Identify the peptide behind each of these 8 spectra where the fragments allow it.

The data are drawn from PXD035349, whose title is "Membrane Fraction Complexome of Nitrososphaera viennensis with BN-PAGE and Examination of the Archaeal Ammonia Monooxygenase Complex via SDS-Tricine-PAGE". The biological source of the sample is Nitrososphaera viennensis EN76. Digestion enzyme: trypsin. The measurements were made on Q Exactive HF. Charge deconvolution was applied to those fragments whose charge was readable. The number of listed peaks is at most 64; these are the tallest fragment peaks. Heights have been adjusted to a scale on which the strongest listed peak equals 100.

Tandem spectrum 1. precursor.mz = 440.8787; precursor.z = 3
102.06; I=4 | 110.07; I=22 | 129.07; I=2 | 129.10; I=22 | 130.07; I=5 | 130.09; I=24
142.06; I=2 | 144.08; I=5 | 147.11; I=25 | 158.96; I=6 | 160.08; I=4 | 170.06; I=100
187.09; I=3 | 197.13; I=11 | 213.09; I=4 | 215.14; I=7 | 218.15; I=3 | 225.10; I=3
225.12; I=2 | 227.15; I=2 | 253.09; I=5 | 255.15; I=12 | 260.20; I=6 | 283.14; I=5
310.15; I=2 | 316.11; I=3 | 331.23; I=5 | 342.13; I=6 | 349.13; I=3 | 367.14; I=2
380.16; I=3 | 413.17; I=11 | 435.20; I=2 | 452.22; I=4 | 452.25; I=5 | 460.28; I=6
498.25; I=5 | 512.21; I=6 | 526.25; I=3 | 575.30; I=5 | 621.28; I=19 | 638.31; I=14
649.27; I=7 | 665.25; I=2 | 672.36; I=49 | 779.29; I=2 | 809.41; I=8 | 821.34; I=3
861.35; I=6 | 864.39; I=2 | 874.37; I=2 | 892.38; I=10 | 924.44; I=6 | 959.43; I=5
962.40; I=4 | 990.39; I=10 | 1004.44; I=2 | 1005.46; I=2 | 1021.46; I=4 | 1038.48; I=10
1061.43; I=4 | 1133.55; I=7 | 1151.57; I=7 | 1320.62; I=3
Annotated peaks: none
Peptide: no reliable match
Measured neutral mass: 1319.614 Da

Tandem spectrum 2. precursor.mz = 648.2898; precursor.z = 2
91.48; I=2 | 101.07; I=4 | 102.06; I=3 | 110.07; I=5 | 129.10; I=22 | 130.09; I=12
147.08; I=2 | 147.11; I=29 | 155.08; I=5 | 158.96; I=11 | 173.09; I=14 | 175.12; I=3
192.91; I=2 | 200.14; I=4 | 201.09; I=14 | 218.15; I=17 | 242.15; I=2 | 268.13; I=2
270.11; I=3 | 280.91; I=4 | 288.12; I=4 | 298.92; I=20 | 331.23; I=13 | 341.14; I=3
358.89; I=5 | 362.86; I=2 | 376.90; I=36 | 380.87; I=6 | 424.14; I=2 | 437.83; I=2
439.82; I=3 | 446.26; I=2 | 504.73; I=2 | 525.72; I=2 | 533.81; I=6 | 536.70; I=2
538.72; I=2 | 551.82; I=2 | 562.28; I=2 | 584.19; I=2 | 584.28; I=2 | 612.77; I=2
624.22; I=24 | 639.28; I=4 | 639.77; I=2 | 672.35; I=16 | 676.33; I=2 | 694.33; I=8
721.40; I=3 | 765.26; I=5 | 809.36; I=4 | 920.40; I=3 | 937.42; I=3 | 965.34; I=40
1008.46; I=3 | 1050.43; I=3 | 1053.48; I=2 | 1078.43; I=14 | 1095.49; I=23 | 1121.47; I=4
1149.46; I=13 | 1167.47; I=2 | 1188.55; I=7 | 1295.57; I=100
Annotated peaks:
| m/z | ion |
|---|---|
| 101.07 | immonium Q |
| 102.06 | immonium E |
| 129.10 | y1-H2O |
| 130.09 | y1-NH3 |
| 147.11 | y1 |
| 173.09 | a2 |
| 200.14 | y2-H2O |
| 201.09 | b2 |
| 218.15 | y2 |
| 270.11 | b3-H2O |
| 288.12 | b3 |
| 331.23 | y3 |
| 341.14 | b4-H2O |
| 424.14 | internal-SAQD[Cation:Na] |
| 446.26 | y4 |
| 504.73 | y9(2+) |
| 612.77 | y11(2+) |
| 624.22 | b6 |
| 639.28 | precursor-H2O(2+) |
| 639.77 | precursor-NH3(2+) |
| 672.35 | y6 |
| 809.36 | y7 |
| 920.40 | y8-NH3 |
| 937.42 | y8 |
| 965.34 | b9 |
| 1008.46 | y9 |
| 1050.43 | a10 |
| 1078.43 | b10 |
| 1095.49 | y10 |
| 1121.47 | a11 |
| 1149.46 | b11 |
| 1295.57 | precursor |
Peptide: AESAQDPEDLAK, carrying a sodium ion in place of a proton (+21.982 Da) at an undetermined site
Match probability: 90%
Also possible: none in contention
Protein match: Uncharacterized protein (NVIE_022400, A0A060HSR2); Species: Nitrososphaera viennensis; Measured neutral mass: 1294.565 Da

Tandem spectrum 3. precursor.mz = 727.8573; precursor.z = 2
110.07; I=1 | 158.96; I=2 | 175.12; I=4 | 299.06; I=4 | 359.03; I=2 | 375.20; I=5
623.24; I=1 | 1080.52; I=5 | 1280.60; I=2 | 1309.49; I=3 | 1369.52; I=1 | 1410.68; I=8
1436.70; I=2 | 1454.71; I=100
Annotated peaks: none
Peptide: none found
Measured neutral mass: 1453.700 Da

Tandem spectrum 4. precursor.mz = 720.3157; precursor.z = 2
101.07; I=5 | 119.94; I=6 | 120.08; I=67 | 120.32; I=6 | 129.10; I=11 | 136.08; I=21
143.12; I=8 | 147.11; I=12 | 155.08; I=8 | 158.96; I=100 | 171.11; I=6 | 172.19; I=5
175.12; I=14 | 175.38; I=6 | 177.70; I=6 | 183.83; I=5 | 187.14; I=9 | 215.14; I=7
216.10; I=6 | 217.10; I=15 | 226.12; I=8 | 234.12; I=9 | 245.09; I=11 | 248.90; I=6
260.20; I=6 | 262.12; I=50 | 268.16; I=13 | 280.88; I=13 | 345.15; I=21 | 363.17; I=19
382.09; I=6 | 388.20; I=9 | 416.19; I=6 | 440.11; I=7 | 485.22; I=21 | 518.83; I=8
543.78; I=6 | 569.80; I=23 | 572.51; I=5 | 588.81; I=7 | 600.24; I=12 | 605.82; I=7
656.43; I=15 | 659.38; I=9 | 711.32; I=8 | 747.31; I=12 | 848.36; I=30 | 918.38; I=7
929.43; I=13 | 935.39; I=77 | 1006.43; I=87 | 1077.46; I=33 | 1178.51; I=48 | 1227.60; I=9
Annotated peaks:
| m/z | ion |
|---|---|
| 120.08 | immonium F |
| 175.12 | y1 |
| 216.10 | internal-NT |
| 234.12 | a2 |
| 245.09 | b2-NH3 |
| 262.12 | b2 |
| 345.15 | b3-H2O |
| 363.17 | b3 |
| 416.19 | b4-H2O |
| 485.22 | y3 |
| 600.24 | y4 |
| 711.32 | precursor-H2O(2+) |
| 747.31 | y5 |
| 848.36 | y6 |
| 935.39 | y7 |
| 1006.43 | y8 |
| 1077.46 | y9 |
| 1178.51 | y10 |
Peptide: FNTAASTFDM[Dioxidation]FR
Match probability: 85%
Also possible: something else [15%]
PTMs: dioxidation on M10; Formula: C63H90N16O21S; Mass error: -1.3 ppm; Cleavages seen: 9 of 11; Protein match: Putative streptogramin lyase (NVIE_003330, A0A060HCR5); Species: Nitrososphaera viennensis; Measured neutral mass: 1438.617 Da

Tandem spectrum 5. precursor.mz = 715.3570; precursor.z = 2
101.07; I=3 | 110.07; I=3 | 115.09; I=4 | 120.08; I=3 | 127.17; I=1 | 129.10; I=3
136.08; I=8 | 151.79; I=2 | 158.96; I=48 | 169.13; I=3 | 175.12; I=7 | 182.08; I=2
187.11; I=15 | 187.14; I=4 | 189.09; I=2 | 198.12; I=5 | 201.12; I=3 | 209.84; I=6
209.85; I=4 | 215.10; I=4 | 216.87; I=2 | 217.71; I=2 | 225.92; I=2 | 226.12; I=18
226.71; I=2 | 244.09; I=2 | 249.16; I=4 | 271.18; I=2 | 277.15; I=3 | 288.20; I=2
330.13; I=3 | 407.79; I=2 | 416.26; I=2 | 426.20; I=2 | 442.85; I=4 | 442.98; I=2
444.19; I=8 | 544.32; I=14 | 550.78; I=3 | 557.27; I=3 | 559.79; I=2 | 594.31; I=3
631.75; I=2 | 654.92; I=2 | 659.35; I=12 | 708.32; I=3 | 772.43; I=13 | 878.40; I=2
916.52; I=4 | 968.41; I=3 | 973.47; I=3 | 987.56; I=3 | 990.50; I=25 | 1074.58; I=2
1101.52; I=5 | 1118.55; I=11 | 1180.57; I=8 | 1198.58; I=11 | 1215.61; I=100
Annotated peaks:
| m/z | ion |
|---|---|
| 101.07 | immonium Q |
| 175.12 | y1 |
| 187.11 | a2 |
| 198.12 | internal-PQ-CO |
| 215.10 | b2 |
| 226.12 | internal-PQ |
| 244.09 | internal-DQ |
| 271.18 | y2-NH3 |
| 288.20 | y2 |
| 416.26 | y3 |
| 444.19 | internal-PQW[Dioxidation] |
| 544.32 | y4 |
| 550.78 | y8-H2O(2+) |
| 557.27 | internal-PQW[Dioxidation]L |
| 559.79 | y8(2+) |
| 659.35 | y5 |
| 772.43 | y6 |
| 973.47 | y7-NH3 |
| 990.50 | y7 |
| 1101.52 | y8-NH3 |
| 1118.55 | y8 |
| 1198.58 | y9-NH3 |
| 1215.61 | y9 |
Peptide: DVPQW[Dioxidation]LDQQIR
Match probability: 90%
Also possible: none in contention
PTMs: dioxidation on W5; Formula: C62H96N18O21; Mass error: -0.2 ppm; Cleavages seen: 9 of 10; Protein match: Uncharacterized protein (NVIE_005910, A0A060HGU1); Species: Nitrososphaera viennensis; Measured neutral mass: 1428.699 Da

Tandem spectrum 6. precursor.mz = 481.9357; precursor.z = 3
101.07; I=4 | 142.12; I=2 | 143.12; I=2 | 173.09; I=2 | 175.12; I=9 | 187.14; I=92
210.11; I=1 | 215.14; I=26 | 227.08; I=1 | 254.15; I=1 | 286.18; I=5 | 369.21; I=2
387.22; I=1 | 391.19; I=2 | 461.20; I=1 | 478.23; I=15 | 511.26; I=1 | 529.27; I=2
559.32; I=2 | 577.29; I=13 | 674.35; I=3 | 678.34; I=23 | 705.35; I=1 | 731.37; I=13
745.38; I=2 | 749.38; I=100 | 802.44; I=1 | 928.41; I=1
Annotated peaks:
| m/z | ion |
|---|---|
| 101.07 | immonium Q |
| 511.26 | b5-H2O |
| 529.27 | b5 |
| 559.32 | y5 |
| 802.44 | y8 |
Peptide: [Delta:H(2)C(2)]-RGTTSLGSVNAQVK
Match probability: 35%
Also possible: something else [65%]
Measured neutral mass: 1442.785 Da

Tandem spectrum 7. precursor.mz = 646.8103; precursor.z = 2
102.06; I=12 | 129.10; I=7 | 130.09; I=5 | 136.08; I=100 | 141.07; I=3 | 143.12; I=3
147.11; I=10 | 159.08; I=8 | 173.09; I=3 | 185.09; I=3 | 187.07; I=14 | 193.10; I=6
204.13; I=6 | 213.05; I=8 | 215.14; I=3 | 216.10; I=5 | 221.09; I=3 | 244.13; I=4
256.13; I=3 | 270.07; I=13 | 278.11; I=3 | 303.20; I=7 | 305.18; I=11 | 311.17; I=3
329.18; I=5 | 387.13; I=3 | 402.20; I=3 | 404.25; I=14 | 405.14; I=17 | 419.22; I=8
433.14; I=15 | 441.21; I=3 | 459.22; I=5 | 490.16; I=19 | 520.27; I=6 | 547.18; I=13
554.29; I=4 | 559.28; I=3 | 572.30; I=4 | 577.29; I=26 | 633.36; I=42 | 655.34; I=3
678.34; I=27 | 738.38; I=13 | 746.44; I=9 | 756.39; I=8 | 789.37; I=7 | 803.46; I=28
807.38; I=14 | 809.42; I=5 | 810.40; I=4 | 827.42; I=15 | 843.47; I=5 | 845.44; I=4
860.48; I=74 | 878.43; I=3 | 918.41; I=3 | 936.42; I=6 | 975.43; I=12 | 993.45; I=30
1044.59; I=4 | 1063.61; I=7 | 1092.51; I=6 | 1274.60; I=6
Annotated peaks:
| m/z | ion |
|---|---|
| 129.10 | y1-H2O |
| 130.09 | y1-NH3 |
| 136.08 | immonium Y |
| 141.07 | internal-TG-H2O |
| 147.11 | y1 |
| 159.08 | internal-TG |
| 193.10 | internal-GY-CO |
| 213.05 | b2 |
| 215.14 | internal-IT |
| 221.09 | internal-GY |
| 270.07 | b3 |
| 278.11 | internal-GYG |
| 303.20 | y3 |
| 329.18 | internal-GGIT |
| 404.25 | y4 |
| 405.14 | a4 |
| 433.14 | b4 |
| 490.16 | b5 |
| 547.18 | b6 |
| 633.36 | y6 |
| 746.44 | y7 |
| 803.46 | y8 |
| 860.48 | y9 |
Peptide: DN[Ammonia-loss]GYGGITQTGVK
Match probability: 75%
Also possible: something else [25%]
Measured neutral mass: 1291.606 Da

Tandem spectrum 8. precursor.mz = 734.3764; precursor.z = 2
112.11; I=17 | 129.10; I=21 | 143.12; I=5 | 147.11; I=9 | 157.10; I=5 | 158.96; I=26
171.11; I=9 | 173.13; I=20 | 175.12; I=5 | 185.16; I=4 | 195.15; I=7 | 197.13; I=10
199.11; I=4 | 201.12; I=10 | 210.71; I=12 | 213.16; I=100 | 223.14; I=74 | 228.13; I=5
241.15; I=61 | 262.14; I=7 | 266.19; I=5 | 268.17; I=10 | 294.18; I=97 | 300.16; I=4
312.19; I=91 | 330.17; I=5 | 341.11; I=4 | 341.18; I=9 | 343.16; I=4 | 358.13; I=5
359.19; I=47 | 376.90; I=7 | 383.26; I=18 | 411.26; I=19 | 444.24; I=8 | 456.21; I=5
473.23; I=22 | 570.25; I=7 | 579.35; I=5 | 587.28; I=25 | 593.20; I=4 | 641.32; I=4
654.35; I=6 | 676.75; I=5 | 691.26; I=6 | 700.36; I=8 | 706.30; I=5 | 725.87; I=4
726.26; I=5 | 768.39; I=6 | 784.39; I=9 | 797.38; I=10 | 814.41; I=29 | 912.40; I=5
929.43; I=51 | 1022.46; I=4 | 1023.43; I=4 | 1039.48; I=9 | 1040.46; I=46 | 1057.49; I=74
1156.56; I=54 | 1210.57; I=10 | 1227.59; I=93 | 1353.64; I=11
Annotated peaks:
| m/z | ion |
|---|---|
| 112.11 | a1 |
| 129.10 | y1-H2O |
| 143.12 | internal-AV-CO |
| 147.11 | y1 |
| 171.11 | internal-AV |
| 213.16 | a2 |
| 223.14 | b2-H2O |
| 228.13 | internal-VQ |
| 241.15 | b2 |
| 262.14 | y2 |
| 294.18 | b3-H2O |
| 312.19 | b3 |
| 341.18 | y3-H2O |
| 343.16 | internal-VQD |
| 358.13 | internal-QDN |
| 359.19 | y3 |
| 383.26 | a4 |
| 411.26 | b4 |
| 456.21 | y4-NH3 |
| 473.23 | y4 |
| 570.25 | y5-NH3 |
| 587.28 | y5 |
| 654.35 | b6 |
| 700.36 | y6 |
| 768.39 | b7 |
| 797.38 | y7-NH3 |
| 814.41 | y7 |
| 912.40 | y8-NH3 |
| 929.43 | y8 |
| 1039.48 | y9-H2O |
| 1040.46 | y9-NH3 |
| 1057.49 | y9 |
| 1156.56 | y10 |
| 1210.57 | y11-NH3 |
| 1227.59 | y11 |
Peptide: [Delta:H(2)C(2)]-ITAVQDNLNNPDK
Match probability: 85%
Also possible: something else [15%]
PTMs: an acetaldehyde adduct on the N-terminus; Mass error: +1.2 ppm; Cleavages seen: 11 of 12; Protein match: Uncharacterized protein (NVIE_004550, A0A060HD33); Species: Nitrososphaera viennensis; Measured neutral mass: 1466.738 Da